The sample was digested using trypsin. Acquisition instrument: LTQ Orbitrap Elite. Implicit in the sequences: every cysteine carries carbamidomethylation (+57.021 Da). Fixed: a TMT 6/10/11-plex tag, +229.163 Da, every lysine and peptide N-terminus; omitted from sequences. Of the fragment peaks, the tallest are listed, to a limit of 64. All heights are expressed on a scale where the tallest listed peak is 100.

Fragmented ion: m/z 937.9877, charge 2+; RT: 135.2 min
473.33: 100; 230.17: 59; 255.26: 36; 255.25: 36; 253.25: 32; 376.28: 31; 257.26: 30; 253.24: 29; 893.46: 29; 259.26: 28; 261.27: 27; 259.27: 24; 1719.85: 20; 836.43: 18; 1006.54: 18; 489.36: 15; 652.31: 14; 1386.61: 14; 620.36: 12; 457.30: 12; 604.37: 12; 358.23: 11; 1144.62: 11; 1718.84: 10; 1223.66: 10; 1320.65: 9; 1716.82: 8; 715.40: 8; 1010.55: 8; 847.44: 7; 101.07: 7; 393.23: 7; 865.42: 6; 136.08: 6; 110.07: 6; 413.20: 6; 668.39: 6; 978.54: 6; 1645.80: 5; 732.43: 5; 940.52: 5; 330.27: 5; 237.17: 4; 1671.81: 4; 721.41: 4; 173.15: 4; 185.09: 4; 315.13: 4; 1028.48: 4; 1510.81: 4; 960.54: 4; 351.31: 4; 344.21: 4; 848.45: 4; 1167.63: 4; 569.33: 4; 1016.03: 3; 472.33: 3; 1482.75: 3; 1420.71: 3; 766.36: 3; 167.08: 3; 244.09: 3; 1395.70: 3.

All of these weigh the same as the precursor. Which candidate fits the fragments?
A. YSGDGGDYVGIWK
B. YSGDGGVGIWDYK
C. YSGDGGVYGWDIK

Select C (YSGDGGVYGWDIK).

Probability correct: 99%
Ion assignments:
376.28 y1
489.36 y2
1010.55 y6
1223.66 y9
1395.70 y11
1482.75 y12
393.23 b1
652.31 b4
766.36 b6
865.42 b7
1028.48 b8
1386.61 b11
472.33 y2-17
136.08 imm Y
230.17 cleaved tag